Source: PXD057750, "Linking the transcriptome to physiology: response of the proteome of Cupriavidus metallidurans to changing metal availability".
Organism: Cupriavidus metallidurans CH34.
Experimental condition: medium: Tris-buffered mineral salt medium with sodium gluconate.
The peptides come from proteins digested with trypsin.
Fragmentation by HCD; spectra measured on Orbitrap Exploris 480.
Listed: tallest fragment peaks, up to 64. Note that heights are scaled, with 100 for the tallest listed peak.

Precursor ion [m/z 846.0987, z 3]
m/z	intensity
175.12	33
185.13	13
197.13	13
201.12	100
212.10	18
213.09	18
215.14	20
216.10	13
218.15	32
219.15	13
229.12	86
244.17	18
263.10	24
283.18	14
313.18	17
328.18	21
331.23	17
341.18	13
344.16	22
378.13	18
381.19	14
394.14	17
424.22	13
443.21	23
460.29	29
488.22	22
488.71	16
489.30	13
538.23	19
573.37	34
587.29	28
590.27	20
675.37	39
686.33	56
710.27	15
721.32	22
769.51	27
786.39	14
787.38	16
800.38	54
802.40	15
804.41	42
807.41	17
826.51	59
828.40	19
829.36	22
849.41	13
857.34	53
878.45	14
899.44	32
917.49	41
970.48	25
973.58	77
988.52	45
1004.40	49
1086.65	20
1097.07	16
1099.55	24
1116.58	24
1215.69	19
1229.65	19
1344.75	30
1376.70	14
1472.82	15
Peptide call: DLVDFMVSGPVM[Oxidation]IQALEGESAIAK, highly likely, 85%
Modifications: oxidation on M12 | Formula: C111H182N26O37S2 | Calculated monoisotopic mass: 2535.2601 Da | Error: +5.6 ppm | Intensity explained: 40% | Bonds covered: 15 of 23 | Protein: Nucleoside diphosphate kinase (ndk, Q1LLI7) | Precursor neutral mass: 2535.274 Da
Marked peaks:
ion	m/z
a2	201.12
y2	218.15
b2	229.12
int(IQA)	313.18
b3	328.18
y3	331.23
int(VSGP)	341.18
int(PVM[Oxidation])	344.16
int(DFM)	394.14
b4	443.21
y5	489.30
b5	590.27
y7	675.37
b6	721.32
y8-H2O	786.39
y8-NH3	787.38
y8	804.41
y9	917.49
y10	988.52
y11-NH3	1099.55
y11	1116.58
y12	1229.65
y13	1376.70